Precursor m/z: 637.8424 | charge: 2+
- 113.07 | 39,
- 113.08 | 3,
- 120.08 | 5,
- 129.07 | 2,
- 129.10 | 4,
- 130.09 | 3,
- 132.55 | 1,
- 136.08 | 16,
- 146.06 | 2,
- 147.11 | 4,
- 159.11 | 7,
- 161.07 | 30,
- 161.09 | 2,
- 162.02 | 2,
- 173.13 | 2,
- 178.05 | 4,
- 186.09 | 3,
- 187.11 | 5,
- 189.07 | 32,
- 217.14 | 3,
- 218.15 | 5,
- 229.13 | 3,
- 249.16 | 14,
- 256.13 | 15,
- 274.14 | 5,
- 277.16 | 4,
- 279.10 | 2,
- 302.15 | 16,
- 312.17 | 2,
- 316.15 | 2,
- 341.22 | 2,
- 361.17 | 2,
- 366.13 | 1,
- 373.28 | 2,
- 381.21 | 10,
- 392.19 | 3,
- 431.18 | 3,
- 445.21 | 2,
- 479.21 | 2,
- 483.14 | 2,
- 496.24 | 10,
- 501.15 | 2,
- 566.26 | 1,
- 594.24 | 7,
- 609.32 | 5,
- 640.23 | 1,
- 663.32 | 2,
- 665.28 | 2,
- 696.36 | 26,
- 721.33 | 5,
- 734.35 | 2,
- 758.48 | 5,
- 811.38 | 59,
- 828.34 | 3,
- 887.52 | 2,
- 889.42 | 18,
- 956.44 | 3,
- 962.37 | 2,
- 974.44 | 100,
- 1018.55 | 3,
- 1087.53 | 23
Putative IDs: {"GAGAMESAAGVLIK": "90%"}
Elemental formula: C54H95N15O18S; Calculated mass: 1273.6700 Da; Precursor mass error: +0.2 ppm; Explained intensity: 6%
Fragment assignments: 147.11 is y1, 373.28 is y3, 758.48 is y8, 887.52 is y9, 1018.55 is y10, 609.32 is y13²⁺, 129.07 is b2, 186.09 is b3, 129.10 is y1-H2O, 130.09 is y1-NH3

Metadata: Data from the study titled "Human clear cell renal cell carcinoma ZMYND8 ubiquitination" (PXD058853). Origin (species): Homo sapiens. Sample details: strain: HEK293T; material: cell lysate immunoprecipitate; genotype: overexpression of tagged ZMYND8, ubiquitin and SPOP. Digestion: trypsin. Note that the instrument was LTQ Orbitrap Elite. Note that fragments of known charge are reported as if singly charged.